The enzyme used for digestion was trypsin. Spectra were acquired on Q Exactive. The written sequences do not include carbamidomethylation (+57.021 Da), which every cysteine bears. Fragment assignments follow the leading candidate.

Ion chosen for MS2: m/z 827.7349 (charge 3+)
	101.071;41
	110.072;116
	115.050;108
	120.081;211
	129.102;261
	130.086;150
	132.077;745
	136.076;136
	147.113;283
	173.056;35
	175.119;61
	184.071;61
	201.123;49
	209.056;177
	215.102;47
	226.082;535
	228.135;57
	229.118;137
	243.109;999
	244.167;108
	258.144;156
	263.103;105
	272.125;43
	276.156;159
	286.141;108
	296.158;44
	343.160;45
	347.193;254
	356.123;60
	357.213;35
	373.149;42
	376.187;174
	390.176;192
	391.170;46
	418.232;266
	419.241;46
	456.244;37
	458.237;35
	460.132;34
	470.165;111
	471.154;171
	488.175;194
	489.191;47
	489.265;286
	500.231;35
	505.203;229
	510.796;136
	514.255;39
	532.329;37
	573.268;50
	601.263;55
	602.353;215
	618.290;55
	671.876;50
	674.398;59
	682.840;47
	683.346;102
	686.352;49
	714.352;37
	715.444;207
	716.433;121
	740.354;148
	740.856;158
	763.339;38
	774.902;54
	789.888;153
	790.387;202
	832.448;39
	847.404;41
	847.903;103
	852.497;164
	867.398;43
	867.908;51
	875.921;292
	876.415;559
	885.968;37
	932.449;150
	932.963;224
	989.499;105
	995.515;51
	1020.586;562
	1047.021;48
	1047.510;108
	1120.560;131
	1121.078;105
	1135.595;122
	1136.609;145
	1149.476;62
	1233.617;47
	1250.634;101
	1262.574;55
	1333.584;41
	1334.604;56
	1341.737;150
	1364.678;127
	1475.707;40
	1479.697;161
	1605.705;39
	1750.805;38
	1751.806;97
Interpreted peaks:
243.109 b2
1020.586 y10
876.415 y17^2+ isotope
226.082 b2-NH3
875.921 y17^2+
489.265 y5
147.113 y1
418.232 y4
129.102 y1-H2O
347.193 y3
505.203 b4
602.353 y6
120.081 immonium F
715.444 y7
790.387 y15^2+ isotope
488.175 b4-NH3
390.176 b3
376.187 internal FDL
852.497 y8
1479.697 y14
276.156 y2
740.856 y14^2+ isotope
258.144 y2-H2O
789.888 y15^2+
932.449 y18^2+
130.086 y1-NH3
740.354 y14^2+
1136.609 y11 isotope
229.118 internal DL
510.796 y10^2+
1364.678 y13
1135.595 y11
110.072 immonium H
286.141 internal LGD
263.103 internal FD
1250.634 y12
618.290 b5
601.263 b5-NH3
867.908 y17-NH3^2+ isotope
201.123 internal DL-CO
682.840 y13^2+
215.102 internal DV
1233.617 y12-NH3
419.241 internal PAHL
343.160 internal AAAE
272.125 internal GDV
867.398 y17-NH3^2+
373.149 b3-NH3
847.404 y16^2+
101.071 immonium Q
1750.805 y17
714.352 b6-NH3
173.056 internal GD
460.132 internal DNDD
Plausible peptides:
* NQFDLLGDVDNDDPAHLLAAAEK [99%]
Modifications: none; Formula: C107H165N29O39; Calculated monoisotopic mass: 2480.1819 Da; Precursor mass error: +0.4 ppm; Bond coverage: 20 of 22; From protein: Plasminogen activator inhibitor 1 RNA-binding protein (SHCRBa_008_G08_F_340, A0A059Q2X0); Location: 5-27; Precursor neutral mass: 2480.183 Da; Stretches of unproven order: N1-Q2, P14-A15